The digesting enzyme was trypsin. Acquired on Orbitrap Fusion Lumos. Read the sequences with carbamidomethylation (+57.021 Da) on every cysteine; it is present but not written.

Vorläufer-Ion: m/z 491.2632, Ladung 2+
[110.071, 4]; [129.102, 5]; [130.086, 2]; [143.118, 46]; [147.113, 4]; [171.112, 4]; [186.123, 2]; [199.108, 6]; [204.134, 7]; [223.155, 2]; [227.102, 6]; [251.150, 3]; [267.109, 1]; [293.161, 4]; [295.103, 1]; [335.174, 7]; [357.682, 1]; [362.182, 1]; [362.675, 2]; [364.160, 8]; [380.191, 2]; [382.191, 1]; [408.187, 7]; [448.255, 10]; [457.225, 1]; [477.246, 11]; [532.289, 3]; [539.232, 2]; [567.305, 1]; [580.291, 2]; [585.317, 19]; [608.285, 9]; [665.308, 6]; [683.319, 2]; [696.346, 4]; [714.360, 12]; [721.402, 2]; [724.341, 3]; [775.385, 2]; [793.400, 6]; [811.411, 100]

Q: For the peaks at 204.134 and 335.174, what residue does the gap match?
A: A difference of 131.040 is observed; it matches methionine (M), residue mass 131.040.

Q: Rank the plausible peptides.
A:
  GIPEHLMGK (secure)

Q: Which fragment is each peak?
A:
110.071: immonium H
129.102: y1-H2O
130.086: y1-NH3
143.118: a2
147.113: y1
171.112: b2
186.123: y2-H2O
199.108: PE-CO internal
204.134: y2
223.155: HL-CO internal
227.102: PE internal
251.150: HL internal
267.109: EH internal
293.161: y5²⁺
335.174: y3
357.682: y6²⁺
362.182: EHL-H2O internal
364.160: PEH internal
380.191: EHL internal
382.191: HLM internal
448.255: y4
477.246: IPEH internal
585.317: y5
608.285: PEHLM internal
665.308: PEHLMG internal
696.346: y6-H2O
714.360: y6
793.400: y7-H2O
811.411: y7

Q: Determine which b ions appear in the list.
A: b2.

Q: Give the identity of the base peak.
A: m/z 811.411: y7, the last 7 residues (PEHLMGK), charge 1+.

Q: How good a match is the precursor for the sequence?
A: The error is +0.5 ppm relative to the theoretical m/z of 491.2629.

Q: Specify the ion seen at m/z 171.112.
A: What appears at m/z 171.112 is b2, namely the first 2 residues (GI), charge 1+.